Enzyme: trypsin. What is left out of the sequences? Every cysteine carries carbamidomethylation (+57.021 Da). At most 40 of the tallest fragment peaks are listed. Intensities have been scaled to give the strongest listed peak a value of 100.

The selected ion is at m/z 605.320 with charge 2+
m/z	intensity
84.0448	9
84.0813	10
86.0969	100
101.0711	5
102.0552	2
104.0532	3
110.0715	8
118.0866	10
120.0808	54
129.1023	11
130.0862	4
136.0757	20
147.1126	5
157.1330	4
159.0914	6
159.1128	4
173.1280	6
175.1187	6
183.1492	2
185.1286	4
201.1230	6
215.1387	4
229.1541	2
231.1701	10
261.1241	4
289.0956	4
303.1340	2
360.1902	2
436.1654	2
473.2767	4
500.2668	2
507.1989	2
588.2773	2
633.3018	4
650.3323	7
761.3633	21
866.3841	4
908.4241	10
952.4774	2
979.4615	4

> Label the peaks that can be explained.
118.09  y1
231.17  y2
473.28  b4
633.30  b5
761.36  b6
908.42  b7
979.46  b8
183.15  a2
157.13  int(AI-CO)
185.13  int(AI)
261.12  int(PY)
289.10  int(CQ)
360.19  int(PYV)
436.17  int(CQF)
507.20  int(CQFA)
84.04  immonium Q-NH3
86.10  immonium L/I
101.07  immonium Q
120.08  immonium F
136.08  immonium Y

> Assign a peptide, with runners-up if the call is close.
LPYVCQFAIV (confidence 99%)